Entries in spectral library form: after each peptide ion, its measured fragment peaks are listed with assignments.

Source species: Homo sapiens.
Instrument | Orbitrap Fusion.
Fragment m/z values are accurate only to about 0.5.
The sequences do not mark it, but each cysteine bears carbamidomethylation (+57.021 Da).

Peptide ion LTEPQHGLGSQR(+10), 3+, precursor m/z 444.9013
120.14	7	?
125.15	7	?
129.18	6	?
136.15	11	?
137.13	11	?
142.16	23	?
143.15	5	?
149.09	8	?
152.11	12	?
155.12	6	?
167.08	9	y1-H2O
169.11	7	?
181.09	7	?
185.14	23	y1
187.20	38	a2
195.10	7	?
197.16	19	b2-H2O
198.18	12	?
199.17	5	?
203.14	16	?
209.15	9	?
213.12	8	?
215.19	11	b2
220.13	5	?
221.09	9	?
226.15	27	?
231.10	9	?
249.08	9	?
306.16	5	?
337.13	6	?
341.08	24	?
351.10	7	?
358.90	30	?
363.20	8	?
382.83	64	y7^2+
400.22	6	y3
429.21	15	?
437.63	13	?
438.30	24	?
439.15	6	?
451.63	11	?
452.34	7	?
457.26	32	y4
458.25	7	?
477.65	12	?
478.33	6	?
486.42	10	y9-H2O^2+
495.43	37	y9^2+
531.19	7	?
550.82	15	y10-H2O^2+
551.43	7	?
570.35	20	y5
609.32	8	y6-H2O
626.44	9	?
627.37	100	y6
628.34	26	y6 13C
746.38	7	?
764.43	70	y7
765.37	23	y7 13C
875.38	7	?
892.46	15	y8
893.41	6	y8 13C
989.49	20	y9
990.45	12	y9 13C
Reliability: high

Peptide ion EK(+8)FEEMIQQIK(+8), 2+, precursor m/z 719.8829
129.05	7	?
130.09	7	?
136.13	15	?
137.12	100	y1-H2O
147.04	7	?
155.04	21	y1
185.05	15	?
187.12	9	?
203.13	7	?
214.14	6	?
217.16	6	?
226.04	7	?
230.11	14	?
240.12	6	?
242.11	8	?
247.12	6	?
248.10	50	b2-H2O
249.05	10	?
257.09	9	?
261.00	6	?
266.07	11	b2
268.20	10	y2
277.06	8	?
282.18	6	?
312.15	7	?
359.09	6	?
370.18	8	?
371.22	8	?
372.06	5	?
373.15	6	?
377.13	15	?
378.20	11	?
379.20	15	y3-NH3
385.23	5	a3
390.10	7	?
395.17	14	b3-H2O
396.21	18	y3
406.10	11	?
413.18	16	b3
457.25	5	?
485.13	6	?
506.30	17	y4-H2O
507.28	13	?
524.33	19	y4
537.21	7	?
555.27	6	?
637.42	15	y5
654.48	5	?
655.38	12	y10^2+
759.33	5	?
768.48	16	y6
769.39	9	y6 13C
853.41	7	?
879.41	5	y7-H2O
896.32	7	?
897.42	22	y7 or b7-H2O
898.36	11	?
906.51	6	?
982.49	7	?
1009.50	5	y8-NH3
1026.48	22	y8
1027.49	14	y8 13C
1173.55	34	y9
1174.52	24	y9 13C
Reliability: high